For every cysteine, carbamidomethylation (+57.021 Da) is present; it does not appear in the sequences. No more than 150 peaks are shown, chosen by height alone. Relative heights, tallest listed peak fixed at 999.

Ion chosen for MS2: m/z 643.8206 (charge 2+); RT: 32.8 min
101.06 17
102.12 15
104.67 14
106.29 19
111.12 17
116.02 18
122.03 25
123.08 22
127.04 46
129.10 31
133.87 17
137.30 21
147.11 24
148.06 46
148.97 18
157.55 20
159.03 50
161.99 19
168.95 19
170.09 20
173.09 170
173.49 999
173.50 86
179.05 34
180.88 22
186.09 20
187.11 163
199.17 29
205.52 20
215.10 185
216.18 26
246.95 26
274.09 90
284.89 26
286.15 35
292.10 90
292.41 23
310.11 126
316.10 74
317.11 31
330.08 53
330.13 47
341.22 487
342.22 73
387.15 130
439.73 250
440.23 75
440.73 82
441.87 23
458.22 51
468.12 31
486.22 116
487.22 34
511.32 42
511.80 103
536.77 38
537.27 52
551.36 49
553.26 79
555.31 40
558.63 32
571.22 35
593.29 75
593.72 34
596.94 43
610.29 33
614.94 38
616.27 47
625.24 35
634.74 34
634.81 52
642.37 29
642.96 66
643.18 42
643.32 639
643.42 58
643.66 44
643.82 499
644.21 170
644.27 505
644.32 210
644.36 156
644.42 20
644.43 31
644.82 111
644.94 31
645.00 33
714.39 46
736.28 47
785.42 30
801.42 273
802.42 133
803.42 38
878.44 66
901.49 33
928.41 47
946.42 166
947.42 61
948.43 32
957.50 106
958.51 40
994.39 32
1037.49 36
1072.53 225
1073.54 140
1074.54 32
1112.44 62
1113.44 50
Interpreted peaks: y1+ +K (147.11), y3+ +PP (341.22), y5+ +PI (551.36), y6+ +M[Dioxidation] (714.39), y7+ +S (801.42), y9+ +GV (957.50), y10+ +D (1072.53), y10++ (536.77), b2+ +DV (215.10), b3+ +D (330.13), b4+ +G (387.15), b5+ +V (486.22), b7+ +SM[Dioxidation] (736.28), b9+ +PI (946.42), y1-H2O+ (129.10), b9-H2O+ (928.41), a2+ (187.11), a5+ (458.22), precursor-H2O++ (634.81), precursor++ (643.82), y3+ iso1 (342.22), b5+ iso1 (487.22), precursor++ iso1 (644.32), y7+ iso1 (802.42), y7+ iso2 (803.42), b9+ iso1 (947.42), b9+ iso2 (948.43), y9+ iso1 (958.51), y10+ iso1 (1073.54), y10+ iso2 (1074.54)
Peptide call: DVDGVSM[Dioxidation]PIPPK
Match probability: 90%
Mods: dioxidation on M7; Calculated mass: 1285.6224 Da; Cleavages seen: 8 of 11; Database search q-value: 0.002; Precursor neutral mass: 1285.627 Da

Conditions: Peptides were produced with trypsin as the protease. Acquisition details: instrument Orbitrap Fusion, fragmentation HCD.